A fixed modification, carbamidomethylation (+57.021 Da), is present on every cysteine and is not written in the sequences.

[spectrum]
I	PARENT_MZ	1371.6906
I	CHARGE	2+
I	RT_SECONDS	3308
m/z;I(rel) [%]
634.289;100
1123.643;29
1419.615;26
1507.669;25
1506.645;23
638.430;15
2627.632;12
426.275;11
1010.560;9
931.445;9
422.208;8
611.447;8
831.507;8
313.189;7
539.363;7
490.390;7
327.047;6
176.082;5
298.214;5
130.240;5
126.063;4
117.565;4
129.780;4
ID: LLQALVEENIISPM(ox)EDSPIPDMSGK (90%)
Matched intensity: 73% | From protein: Transcriptional adapter 3 (TADA3, O75528) | Protein's organism: Homo sapiens | Precursor neutral mass: 2741.367 Da
Fragment ions: internal LQA (313.189), y4 (422.208), b4 (426.275), b5 (539.363), y6 (634.289), b6 (638.430), y9 (931.445), b9 (1010.560), b10 (1123.643), y13 (1419.615), y14 (1506.645)

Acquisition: Sample: Homo sapiens. The enzyme used for digestion was trypsin. Fragmentation technique: HCD.